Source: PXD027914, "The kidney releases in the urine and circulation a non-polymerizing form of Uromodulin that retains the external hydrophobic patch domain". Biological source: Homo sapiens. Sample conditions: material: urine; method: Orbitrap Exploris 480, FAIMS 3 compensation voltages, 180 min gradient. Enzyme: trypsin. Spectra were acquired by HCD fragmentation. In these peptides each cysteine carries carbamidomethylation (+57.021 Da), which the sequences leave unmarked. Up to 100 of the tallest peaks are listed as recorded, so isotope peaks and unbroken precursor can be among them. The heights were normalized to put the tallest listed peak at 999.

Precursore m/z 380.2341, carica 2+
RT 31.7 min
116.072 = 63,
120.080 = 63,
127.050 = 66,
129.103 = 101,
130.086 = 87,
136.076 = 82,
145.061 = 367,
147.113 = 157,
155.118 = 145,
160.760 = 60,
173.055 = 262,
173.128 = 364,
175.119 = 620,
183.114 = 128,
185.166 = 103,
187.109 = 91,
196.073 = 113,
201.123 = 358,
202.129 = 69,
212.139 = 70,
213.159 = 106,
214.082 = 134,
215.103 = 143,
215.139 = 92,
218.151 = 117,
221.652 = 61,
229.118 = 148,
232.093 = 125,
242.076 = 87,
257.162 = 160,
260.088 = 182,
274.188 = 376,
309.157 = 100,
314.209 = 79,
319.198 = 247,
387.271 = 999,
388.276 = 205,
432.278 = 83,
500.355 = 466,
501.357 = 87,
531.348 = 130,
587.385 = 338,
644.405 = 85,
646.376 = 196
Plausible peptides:
1. LDVLTAK, probability 95%
2. LDVTLAK, probability 5%
The evidence is split between these peptides.
Mods: none | Calculated mass: 758.4538 Da | Precursor mass error: -0.2 ppm | Matched intensity: 20% | Protein's organism: Homo sapiens | Specificity: one end was not made by the enzyme | Residues whose order the peaks leave open: none
Peak identities under the best match: y1-H2O 129.103, y1-NH3 130.086, y1 147.113, a2 201.123, y2 218.151, b2 229.118, y3 319.198, y4 432.278, y5 531.348, y6 646.376